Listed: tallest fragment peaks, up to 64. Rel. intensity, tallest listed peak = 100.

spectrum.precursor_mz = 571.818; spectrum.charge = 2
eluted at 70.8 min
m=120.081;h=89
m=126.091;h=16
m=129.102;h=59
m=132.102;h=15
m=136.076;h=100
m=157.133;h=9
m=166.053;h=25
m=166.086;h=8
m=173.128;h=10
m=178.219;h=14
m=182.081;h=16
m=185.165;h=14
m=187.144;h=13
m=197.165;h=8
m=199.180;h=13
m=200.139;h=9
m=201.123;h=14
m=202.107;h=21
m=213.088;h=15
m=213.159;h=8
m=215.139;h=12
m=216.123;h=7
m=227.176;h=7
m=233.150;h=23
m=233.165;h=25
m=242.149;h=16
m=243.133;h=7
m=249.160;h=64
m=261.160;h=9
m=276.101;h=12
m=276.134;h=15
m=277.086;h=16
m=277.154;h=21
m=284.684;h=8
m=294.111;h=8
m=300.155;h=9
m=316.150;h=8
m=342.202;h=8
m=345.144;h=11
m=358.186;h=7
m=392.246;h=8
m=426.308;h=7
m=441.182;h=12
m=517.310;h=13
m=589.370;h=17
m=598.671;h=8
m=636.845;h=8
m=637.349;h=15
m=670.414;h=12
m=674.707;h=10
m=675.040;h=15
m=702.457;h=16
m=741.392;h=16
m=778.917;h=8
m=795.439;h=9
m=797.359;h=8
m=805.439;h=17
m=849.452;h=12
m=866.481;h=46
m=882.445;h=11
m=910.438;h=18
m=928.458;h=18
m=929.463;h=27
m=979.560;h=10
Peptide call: YLAKLIFQM[+15.9949]
ID confidence: 99%
PTMs: oxidation on M9
Calculated mass: 1141.6206 Da
Explained intensity: 49%
Bonds covered: 7 of 8
Measured neutral mass: 1141.621 Da
Order not fixed by the main ion series: K4-L5
Identified fragments: 120.081 (Imm-F), 136.076 (Imm-Y), 166.053 (y1), 199.180 (int LI-CO), 200.139 (int AK), 227.176 (int LI), 233.165 (int IF-CO), 249.160 (a2), 261.160 (int IF), 276.101 (y2-H2O), 276.134 (int FQ), 277.086 (y2-NH3), 277.154 (b2), 294.111 (y2), 426.308 (int LAKL), 441.182 (y3), 589.370 (b5), 702.457 (b6), 795.439 (y6), 849.452 (y7-NH3), 866.481 (y7), 979.560 (y8)

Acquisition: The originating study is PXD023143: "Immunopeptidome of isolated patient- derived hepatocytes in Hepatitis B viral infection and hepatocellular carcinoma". The sample was sourced from Homo sapiens. Experimental condition: extract: HLA-I bound peptides (immunoprecipitation). No protease was used to prepare these peptides. Instrument used: Orbitrap Fusion Lumos. Fragmentation used: HCD.